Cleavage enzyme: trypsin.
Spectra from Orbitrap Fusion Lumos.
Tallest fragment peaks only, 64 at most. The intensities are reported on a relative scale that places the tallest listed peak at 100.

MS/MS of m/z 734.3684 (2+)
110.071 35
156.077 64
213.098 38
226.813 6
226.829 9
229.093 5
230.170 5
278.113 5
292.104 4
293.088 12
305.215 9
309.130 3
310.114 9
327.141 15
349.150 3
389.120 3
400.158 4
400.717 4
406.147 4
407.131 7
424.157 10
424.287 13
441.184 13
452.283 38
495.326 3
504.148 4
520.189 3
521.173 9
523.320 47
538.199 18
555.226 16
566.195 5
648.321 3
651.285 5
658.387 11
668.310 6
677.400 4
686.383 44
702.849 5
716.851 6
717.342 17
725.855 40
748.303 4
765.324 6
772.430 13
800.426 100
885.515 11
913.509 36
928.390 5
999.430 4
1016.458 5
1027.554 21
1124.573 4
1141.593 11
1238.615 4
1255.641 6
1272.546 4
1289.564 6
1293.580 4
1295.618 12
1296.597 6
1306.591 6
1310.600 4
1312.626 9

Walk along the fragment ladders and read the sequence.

The precursor ion (m/z 734.3684, charge 2+) has a neutral mass of 1466.722 Da.

y series (read from the C-terminus; start 19.018, water plus a proton):
y1 156.077: +137.059 = H
y2 213.098: +57.021 = G
y3 327.141: +114.043 = N
y4 441.184: +114.043 = N
y5 555.226: +114.042 = N
y6 668.310: +113.084 = L/I
y? 1016.458: +348.148 = unidentified residues
Intact peptide (MH+) less the final y ion: 451.27 = F with the terminal +304.21

Starting from a proton (1.007), the b series reads from the N-terminus:
b1 452.283: +451.276 = F with the terminal +304.21
b2 523.320: +71.037 = A
b3 686.383: +163.063 = Y
b4 800.426: +114.043 = N
b5 913.509: +113.083 = L/I
b6 1027.554: +114.045 = N
b7 1141.593: +114.039 = N
b8 1255.641: +114.048 = N
The whole peptide (MH+ - H2O) lies 194.08 above the last b ion, matching a gap, perhaps G + H

Calculated mass 1466.723 Da; matched peptide [TMTpro]-FAYNINNNGH. The masses do not tell L from I, so that choice is not read from the ladders.

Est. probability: 99%
Interpreted peaks: 800.426 = b4 | 156.077 = y1 | 523.320 = b2 | 686.383 = b3 | 725.855 = prec-NH3++ | 213.098 = y2 | 452.283 = b1 | 913.509 = b5 | 110.071 = immonium H | 1027.554 = b6 | 538.199 = y5-NH3 | 555.226 = y5 | 327.141 = y3 | 772.430 = a4 | 424.287 = a1 | 441.184 = y4 | 1141.593 = b7 | 658.387 = a3 | 885.515 = a5 | 424.157 = y4-NH3 | 305.215 = intact tag | 310.114 = y3-NH3 | 668.310 = y6 | 765.324 = y7-NH3 | 1255.641 = b8 | 651.285 = y6-NH3 | 229.093 = NN internal | 928.390 = y8-NH3 | 278.113 = YN internal | 1016.458 = y9 | 1238.615 = b8-NH3 | 999.430 = y9-NH3 | 1124.573 = b7-NH3 | 400.158 = NNNG internal | 495.326 = a2 | 349.150 = AYN internal | 309.130 = y3-H2O